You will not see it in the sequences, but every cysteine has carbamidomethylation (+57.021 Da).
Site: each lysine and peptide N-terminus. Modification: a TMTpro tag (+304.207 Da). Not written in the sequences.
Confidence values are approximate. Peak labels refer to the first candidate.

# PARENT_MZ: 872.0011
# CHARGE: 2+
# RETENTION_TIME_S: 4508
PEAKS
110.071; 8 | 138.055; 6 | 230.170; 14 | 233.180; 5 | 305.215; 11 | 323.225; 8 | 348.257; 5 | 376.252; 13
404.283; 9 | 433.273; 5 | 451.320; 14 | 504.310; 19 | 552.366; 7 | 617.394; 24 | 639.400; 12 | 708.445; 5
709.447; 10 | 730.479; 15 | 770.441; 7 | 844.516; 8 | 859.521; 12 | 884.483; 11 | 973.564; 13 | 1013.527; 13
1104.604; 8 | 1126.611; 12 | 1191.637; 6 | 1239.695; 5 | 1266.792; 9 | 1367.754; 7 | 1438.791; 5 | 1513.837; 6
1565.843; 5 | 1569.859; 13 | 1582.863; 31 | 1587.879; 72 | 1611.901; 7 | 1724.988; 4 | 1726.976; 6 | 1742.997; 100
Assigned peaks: 451.320 [y1] | 552.366 [y2] | 639.400 [y3] | 770.441 [y4] | 884.483 [y5] | 1013.527 [y6] | 1126.611 [y7] | 1239.695 [y8] | 1367.754 [y10] | 376.252 [b1] | 433.273 [b2] | 504.310 [b3] | 617.394 [b4] | 730.479 [b5] | 859.521 [b6] | 973.564 [b7] | 1104.604 [b8] | 1191.637 [b9] | 348.257 [a1] | 1742.997 [prec] | 305.215 [cleaved tag]
Putative peptide: AGAIIENMSTK
Reliability: 0.99
Elemental formula: C63[13C]14H133N15[15N]4O23S | Precursor error: -1.0 ppm | Matched intensity: 58% | Bonds covered: 10 of 10 | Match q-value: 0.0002 | Measured neutral mass: 1741.988 Da

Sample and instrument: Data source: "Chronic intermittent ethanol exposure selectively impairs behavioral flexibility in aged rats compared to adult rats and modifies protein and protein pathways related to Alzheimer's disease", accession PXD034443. This one is from Rattus norvegicus. Conditions of this sample: material: hippocampus; time: young adult (8 weeks old at start); tmt mix: ethanol gavage and water gavage rats; fraction: 9. The proteins had been digested by trypsin. Analysis was carried out on Q Exactive HF.